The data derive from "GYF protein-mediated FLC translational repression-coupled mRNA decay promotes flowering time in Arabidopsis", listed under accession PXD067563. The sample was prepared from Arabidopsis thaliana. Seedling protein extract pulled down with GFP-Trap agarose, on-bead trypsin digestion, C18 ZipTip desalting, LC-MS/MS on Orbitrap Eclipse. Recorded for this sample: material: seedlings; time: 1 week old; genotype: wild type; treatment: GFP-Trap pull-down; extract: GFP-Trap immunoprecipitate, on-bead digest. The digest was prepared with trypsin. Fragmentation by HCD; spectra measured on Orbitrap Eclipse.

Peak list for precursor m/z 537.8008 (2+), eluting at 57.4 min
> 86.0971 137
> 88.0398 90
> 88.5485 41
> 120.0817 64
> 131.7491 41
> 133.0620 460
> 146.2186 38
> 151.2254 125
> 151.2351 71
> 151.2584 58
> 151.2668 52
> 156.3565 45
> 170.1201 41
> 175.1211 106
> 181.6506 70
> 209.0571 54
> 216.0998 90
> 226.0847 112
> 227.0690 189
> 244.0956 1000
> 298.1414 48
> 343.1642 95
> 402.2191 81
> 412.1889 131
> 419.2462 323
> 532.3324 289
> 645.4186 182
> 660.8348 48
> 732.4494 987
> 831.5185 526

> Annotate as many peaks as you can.
86.0971 Imm-L/I | 88.0398 a1 | 120.0817 Imm-F | 175.1211 y1 | 216.0998 a2 | 226.0847 b2-H2O | 227.0690 b2-NH3 | 244.0956 b2 | 343.1642 b3 | 402.2191 y3-NH3 | 412.1889 b4-H2O | 419.2462 y3 | 532.3324 y4 | 645.4186 y5 | 732.4494 y6 | 831.5185 y7

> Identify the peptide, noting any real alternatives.
- DQVSIIPFR	99%

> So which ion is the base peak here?
The peak at m/z 244.0956 belongs to b2, i.e. the first 2 residues (DQ), charge 1+.